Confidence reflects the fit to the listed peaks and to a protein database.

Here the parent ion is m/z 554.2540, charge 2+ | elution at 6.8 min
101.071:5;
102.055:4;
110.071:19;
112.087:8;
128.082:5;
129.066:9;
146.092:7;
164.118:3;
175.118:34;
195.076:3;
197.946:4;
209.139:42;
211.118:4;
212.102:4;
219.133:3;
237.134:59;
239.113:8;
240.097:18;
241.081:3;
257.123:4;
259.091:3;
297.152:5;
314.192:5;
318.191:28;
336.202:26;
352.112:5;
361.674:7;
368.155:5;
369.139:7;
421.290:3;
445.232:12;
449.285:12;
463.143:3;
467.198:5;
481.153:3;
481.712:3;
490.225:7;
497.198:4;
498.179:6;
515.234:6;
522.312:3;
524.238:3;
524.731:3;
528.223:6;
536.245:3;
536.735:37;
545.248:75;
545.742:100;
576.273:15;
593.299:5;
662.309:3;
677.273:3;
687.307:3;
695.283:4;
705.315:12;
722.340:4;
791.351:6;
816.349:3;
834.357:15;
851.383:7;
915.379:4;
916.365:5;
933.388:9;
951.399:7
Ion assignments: [(175.118, "y1"), (593.299, "y4"), (297.152, "y4++"), (722.340, "y5"), (361.674, "y5++"), (851.383, "y6"), (490.225, "y7++"), (257.123, "b2"), (933.388, "b7"), (467.198, "b7++"), (314.192, "y2-NH3"), (445.232, "y3-NH3"), (576.273, "y4-NH3"), (705.315, "y5-NH3"), (834.357, "y6-NH3"), (481.712, "y7-NH3++"), (239.113, "b2-H2O"), (240.097, "b2-NH3"), (368.155, "b3-H2O"), (369.139, "b3-NH3"), (497.198, "b4-H2O"), (498.179, "b4-NH3"), (915.379, "b7-H2O"), (916.365, "b7-NH3"), (101.071, "a1"), (545.248, "precursor-H2O++"), (545.742, "precursor-NH3++"), (241.081, "internal EE-H2O"), (259.091, "internal EE"), (102.055, "E immonium"), (112.087, "R-NH3 immonium")]
Best match: QQEEMMRR
Confidence in the match: 99%
Modified residues: none; Monoisotopic mass: 1106.4961 Da; Bonds covered: 5 of 7; Protein match: Non-POU domain-containing octamer-binding protein (NONO, Q15233); Residues: 358-365; Protein's organism: Homo sapiens; Residues the ladder does not order: M5-R7

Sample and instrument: Taxonomy: Homo sapiens. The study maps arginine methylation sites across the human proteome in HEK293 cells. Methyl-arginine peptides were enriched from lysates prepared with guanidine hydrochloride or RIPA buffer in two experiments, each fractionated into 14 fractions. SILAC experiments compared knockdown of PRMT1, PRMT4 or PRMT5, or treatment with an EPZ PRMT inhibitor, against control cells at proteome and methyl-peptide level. Conditions of this sample: strain: HEK293; material: cells; extract: total proteome; method: SILAC labelling; fraction: 08. The digest was prepared with trypsin. Frag. method: HCD.